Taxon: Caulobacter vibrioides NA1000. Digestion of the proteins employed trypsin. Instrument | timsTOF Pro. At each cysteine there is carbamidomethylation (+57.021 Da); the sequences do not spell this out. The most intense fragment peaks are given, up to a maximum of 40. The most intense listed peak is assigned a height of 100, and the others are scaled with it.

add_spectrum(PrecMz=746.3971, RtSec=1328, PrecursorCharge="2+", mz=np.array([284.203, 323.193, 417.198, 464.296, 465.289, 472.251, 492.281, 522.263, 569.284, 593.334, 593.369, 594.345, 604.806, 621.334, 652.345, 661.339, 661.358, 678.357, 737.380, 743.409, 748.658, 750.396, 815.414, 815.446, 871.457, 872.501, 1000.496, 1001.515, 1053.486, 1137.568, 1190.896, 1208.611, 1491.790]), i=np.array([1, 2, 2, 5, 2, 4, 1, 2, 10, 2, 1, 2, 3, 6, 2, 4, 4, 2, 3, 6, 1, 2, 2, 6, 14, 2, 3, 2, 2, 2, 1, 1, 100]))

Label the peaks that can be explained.
472.251 = y4 | 743.409 = y7 | 871.457 = y9 | 1000.496 = y10 | 1137.568 = y11 | 569.284 = y11²⁺ | 1208.611 = y12 | 604.806 = y12²⁺ | 661.339 = y13²⁺ | 621.334 = b6 | 678.357 = b7 | 652.345 = y13-H2O²⁺ | 737.380 = parent-H2O²⁺ | 1491.790 = parent

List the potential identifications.
AVLAHEGAALSPEAR
How sure: 99%

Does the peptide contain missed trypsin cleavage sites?
No site was missed.

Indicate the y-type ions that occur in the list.
y4, y7, y9, y10, y11, y12 and y13.